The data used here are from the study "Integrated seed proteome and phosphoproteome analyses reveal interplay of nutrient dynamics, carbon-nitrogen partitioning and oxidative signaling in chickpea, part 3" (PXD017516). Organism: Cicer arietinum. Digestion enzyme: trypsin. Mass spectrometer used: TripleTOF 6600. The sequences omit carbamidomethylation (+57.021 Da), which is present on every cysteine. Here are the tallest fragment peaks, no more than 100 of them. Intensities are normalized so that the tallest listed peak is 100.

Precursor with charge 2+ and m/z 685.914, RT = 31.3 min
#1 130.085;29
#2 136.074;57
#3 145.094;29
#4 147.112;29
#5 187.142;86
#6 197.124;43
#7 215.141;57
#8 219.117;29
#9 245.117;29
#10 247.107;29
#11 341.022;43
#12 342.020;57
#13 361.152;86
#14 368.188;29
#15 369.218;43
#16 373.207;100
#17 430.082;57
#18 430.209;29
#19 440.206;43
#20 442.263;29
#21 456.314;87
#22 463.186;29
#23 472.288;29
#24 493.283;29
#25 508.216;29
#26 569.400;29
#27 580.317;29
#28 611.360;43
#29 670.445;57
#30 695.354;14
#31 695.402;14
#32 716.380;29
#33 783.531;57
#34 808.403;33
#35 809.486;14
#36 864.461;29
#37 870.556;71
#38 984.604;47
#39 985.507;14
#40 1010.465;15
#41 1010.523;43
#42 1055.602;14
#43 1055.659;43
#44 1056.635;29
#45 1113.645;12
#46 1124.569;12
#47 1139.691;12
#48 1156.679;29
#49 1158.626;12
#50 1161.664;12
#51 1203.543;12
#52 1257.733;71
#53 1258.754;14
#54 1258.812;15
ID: ITTANSLTLPVLK
Certainty: 0.99
PTMs: none; Calculated mass: 1369.8181 Da; Share of listed intensity explained: 33%; Bond coverage: 9 of 12; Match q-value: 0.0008; Neutral mass: 1369.813 Da
Fragment assignments:
456.314,y4
187.142,a2
870.556,y8
1257.733,y12
215.141,b2
670.445,y6
783.531,y7
984.604,y9
130.085,y1-NH3
147.112,y1
569.400,y5
1156.679,y11